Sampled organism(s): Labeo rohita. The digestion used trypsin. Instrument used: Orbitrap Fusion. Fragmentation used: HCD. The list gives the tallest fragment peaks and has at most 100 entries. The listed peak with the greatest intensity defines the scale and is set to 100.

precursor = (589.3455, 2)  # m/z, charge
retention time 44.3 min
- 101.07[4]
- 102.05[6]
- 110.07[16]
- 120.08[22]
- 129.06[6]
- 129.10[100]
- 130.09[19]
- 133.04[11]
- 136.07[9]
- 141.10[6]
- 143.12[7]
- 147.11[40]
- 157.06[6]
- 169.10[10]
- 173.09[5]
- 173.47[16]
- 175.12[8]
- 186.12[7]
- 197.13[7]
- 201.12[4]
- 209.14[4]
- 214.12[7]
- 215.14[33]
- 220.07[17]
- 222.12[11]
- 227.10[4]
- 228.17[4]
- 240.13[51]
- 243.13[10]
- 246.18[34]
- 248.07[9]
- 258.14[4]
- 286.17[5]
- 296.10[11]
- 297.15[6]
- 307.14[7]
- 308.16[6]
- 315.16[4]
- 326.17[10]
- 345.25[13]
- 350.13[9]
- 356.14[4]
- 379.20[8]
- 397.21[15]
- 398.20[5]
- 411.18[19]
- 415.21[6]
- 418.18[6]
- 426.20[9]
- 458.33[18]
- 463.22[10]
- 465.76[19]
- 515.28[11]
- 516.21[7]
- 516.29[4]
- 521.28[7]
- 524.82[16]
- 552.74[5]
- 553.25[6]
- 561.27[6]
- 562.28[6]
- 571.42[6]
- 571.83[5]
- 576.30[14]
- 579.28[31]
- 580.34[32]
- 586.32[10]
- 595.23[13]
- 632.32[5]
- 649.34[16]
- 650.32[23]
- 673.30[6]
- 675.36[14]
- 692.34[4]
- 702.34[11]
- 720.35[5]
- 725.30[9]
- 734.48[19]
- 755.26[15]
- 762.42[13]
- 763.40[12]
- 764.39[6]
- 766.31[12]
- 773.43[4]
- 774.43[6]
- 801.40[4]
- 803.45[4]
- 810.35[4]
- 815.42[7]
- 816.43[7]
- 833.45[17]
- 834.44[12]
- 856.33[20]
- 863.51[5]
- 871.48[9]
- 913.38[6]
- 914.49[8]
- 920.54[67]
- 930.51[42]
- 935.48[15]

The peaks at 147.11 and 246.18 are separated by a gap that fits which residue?
The distance between the peaks is 99.07, which fits the residue mass of valine (V), 99.07.

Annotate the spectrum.
a1 at 102.05; y1-H2O at 129.10; y1-NH3 at 130.09; Y immonium at 136.07; y1 at 147.11; y2-H2O at 228.17; b2-H2O at 240.13; y2 at 246.18; b2 at 258.14; b3-H2O at 297.15; b3 at 315.16; y3 at 345.25; int. GEY at 350.13; b4-H2O at 426.20; y4 at 458.33; int. GEYI at 463.22; b9 2+ at 516.29; y9 2+ at 524.82; y5 at 571.42; prec-H2O 2+ at 580.34; b6-H2O at 702.34; b6 at 720.35; y6 at 734.48; b7-H2O at 815.42; b7 at 833.45; y7 at 863.51; b8-H2O at 914.49; y8 at 920.54

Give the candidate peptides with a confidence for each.
EKGEYILVVK
Confidence: 0.99
Probably co-isolated: C(+57.02)SPALQAQFR/2 at m/z 589.29, with y1 at 175.12; b2 at 248.07; y4 at 521.28; y5 at 649.34; y6 at 762.42; y8 at 930.51